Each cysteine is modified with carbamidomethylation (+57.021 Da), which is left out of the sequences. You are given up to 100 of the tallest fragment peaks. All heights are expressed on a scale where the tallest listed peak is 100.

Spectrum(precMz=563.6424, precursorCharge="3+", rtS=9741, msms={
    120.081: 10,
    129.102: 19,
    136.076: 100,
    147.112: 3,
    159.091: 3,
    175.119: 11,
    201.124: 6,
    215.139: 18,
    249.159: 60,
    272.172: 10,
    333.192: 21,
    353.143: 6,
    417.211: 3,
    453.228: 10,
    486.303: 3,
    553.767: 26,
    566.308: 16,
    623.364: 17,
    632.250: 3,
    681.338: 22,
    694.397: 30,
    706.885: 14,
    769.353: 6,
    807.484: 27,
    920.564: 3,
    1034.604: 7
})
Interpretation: LYGGTYNLLAHTLPR
Confidence: near certain
PTMs: none; Explained intensity: 68%; Bonds covered: 9 of 14; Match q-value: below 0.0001; Species: Pseudomonas putida; Order not shown by the fragments: L1-Y2, G3-Y6, T12-L13
Peaks accounted for:
  136.076 Y immonium
  175.119 y1
  215.139 internal TL
  249.159 a2
  272.172 y2
  486.303 y4
  623.364 y5
  694.397 y6
  706.885 y13++
  769.353 b7
  807.484 y7
  920.564 y8
  1034.604 y9

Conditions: Organism of origin: Pseudomonas putida KT2440. Conditions of this sample: strain: PaW85 (KT2440 isogenic); material: whole cells; genotype: wild type; medium: M9 glucose + casamino acids; time: mid-log phase. The sample was digested using trypsin. Instrument | LTQ Orbitrap XL.